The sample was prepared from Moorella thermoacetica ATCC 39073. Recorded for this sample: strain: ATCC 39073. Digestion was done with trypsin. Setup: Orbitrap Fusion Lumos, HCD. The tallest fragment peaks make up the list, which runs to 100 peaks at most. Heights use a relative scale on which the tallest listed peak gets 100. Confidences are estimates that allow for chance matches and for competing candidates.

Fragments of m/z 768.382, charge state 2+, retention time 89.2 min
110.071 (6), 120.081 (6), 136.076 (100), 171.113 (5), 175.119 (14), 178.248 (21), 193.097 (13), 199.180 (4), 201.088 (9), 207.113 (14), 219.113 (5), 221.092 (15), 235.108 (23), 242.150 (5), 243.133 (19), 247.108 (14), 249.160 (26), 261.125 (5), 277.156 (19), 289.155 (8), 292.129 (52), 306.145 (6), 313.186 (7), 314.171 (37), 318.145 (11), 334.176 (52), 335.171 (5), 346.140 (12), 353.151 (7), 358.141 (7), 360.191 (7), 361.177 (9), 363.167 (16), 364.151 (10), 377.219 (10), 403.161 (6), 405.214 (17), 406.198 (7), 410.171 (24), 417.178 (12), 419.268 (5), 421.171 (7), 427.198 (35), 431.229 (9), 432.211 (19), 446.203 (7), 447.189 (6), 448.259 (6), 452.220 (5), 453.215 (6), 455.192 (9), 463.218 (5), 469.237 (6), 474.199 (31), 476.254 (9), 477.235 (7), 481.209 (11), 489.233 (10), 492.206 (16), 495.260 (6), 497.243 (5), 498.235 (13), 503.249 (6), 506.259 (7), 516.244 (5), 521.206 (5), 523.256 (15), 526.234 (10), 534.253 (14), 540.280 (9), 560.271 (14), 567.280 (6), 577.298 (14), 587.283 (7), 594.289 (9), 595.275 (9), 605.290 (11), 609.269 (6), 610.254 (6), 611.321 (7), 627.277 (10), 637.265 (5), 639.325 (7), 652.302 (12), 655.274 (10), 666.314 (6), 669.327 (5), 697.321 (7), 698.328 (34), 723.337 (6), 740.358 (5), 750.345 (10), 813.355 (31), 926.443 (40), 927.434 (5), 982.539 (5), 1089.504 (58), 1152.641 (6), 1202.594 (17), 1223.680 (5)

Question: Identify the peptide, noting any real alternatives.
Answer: LGYLYIDTGAMYR [99%]

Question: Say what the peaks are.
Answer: 175.119 y1 +R, 698.328 y6, 813.355 y7 +D, 926.443 y8 +I, 1089.504 y9 +Y, 1202.594 y10 +L, 171.113 b2 +LG, 334.176 b3 +Y, 497.243 GYLY internal, 136.076 imm(Y)

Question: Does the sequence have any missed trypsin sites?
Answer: It has none.

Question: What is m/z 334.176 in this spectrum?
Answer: At m/z 334.176 the ion is b3, which denotes the first 3 residues (LGY), charge 1+.

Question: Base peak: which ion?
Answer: The peak at m/z 136.076 is assigned to imm(Y), which represents the immonium ion of tyrosine.